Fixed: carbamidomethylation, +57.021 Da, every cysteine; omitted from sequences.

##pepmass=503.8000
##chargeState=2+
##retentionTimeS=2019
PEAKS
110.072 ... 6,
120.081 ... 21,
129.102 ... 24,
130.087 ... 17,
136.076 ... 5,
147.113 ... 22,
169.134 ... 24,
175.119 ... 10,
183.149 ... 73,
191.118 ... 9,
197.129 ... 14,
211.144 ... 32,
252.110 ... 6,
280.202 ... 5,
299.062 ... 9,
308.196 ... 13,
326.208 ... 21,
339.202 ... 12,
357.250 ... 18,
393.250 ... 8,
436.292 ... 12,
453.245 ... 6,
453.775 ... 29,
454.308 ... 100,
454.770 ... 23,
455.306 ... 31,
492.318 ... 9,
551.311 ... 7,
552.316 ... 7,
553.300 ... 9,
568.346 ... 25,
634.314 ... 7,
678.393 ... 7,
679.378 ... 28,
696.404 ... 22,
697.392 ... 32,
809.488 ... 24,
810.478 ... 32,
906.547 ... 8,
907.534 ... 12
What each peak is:
y(1): 147.113
y(3): 357.250
y(4): 454.308
y(5): 568.346
y(6): 697.392
y(7): 810.478
y(8): 907.534
b(2): 197.129
b(5): 553.300
y(1)-18: 129.102
y(1)-17: 130.087
y(4)-18: 436.292
y(5)-17: 551.311
a(2): 169.134
internal-PL-28: 183.149
internal-PL: 211.144
internal-PPI: 308.196
Possible identities: {"VPLQ(+0.98)NPPIK": "tentative", "VPLQNPPIK as its M+1 isotope": "tentative"}
From protein: Dedicator of cytokinesis protein 8 (DOCK8, Q8NF50)
Species: Homo sapiens
Precursor neutral mass: 1005.585 Da

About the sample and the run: Sample species: Homo sapiens. Proteins were proteolysed with trypsin. Fragmentation: HCD.